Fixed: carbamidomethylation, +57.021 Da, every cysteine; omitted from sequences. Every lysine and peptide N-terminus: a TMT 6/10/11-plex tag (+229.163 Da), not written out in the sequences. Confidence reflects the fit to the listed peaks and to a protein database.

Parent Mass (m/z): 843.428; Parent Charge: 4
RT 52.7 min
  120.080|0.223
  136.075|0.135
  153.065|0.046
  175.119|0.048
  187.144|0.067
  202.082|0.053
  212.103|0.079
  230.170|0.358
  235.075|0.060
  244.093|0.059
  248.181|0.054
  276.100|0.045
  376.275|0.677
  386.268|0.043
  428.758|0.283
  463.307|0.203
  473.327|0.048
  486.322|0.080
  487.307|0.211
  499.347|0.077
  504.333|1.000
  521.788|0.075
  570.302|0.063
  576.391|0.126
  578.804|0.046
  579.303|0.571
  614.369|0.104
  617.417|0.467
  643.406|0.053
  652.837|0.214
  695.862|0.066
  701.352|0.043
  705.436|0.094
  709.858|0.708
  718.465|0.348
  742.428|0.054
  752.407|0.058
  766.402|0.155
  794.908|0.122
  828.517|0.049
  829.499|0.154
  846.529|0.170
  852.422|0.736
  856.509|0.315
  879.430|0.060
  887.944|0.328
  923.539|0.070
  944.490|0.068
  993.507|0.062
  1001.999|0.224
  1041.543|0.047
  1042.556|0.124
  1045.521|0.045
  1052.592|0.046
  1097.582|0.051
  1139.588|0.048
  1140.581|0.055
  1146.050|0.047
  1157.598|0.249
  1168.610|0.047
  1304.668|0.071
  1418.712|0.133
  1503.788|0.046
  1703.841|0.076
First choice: RLLEDGEDFNLGDALDSSNSM[Oxidation]QTIQK
Confidence: 0.99
Runners-up: none in contention
Modifications: oxidation on M21
Theoretical neutral mass: 3369.6764 Da
Cleavages seen: 19 of 25
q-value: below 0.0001
Protein match: Keratin, type I cytoskeletal 18 (KRT18, P05783)
Residues: 382-407
Explained peaks: 120.080 = Imm-F | 202.082 = int SN | 230.170 = cleaved tag | 235.075 = int SM[Oxidation] | 244.093 = int GDA | 276.100 = int M[Oxidation]Q | 376.275 = y1 | 386.268 = b1 | 428.758 = b5^2+ | 486.322 = y2-H2O | 487.307 = y2-NH3 | 504.333 = y2 | 521.788 = b7^2+ | 570.302 = b8-H2O^2+ | 579.303 = b8^2+ | 617.417 = y3 | 652.837 = b9^2+ | 709.858 = b10^2+ | 718.465 = y4 | 766.402 = b11^2+ | 794.908 = b12^2+ | 828.517 = y5-H2O | 829.499 = y5-NH3 | 846.529 = y5 | 852.422 = b13^2+ | 856.509 = b5 | 879.430 = b14-NH3^2+ | 887.944 = b14^2+ | 944.490 = b15^2+ | 1001.999 = b16^2+ | 1045.521 = b17^2+ | 1139.588 = b8-H2O | 1140.581 = b8-NH3 | 1146.050 = b19^2+ | 1157.598 = b8 | 1304.668 = b9 | 1418.712 = b10 | 1703.841 = b13

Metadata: The sample material stems from Homo sapiens. Sample conditions: strain: SaOS-2; material: osteosarcoma cells; tmt mix: MST4 overexpression and empty vector control, three replicates each. Peptides were produced with trypsin as the protease. Instrument used: Orbitrap Fusion. Fragmentation used: HCD.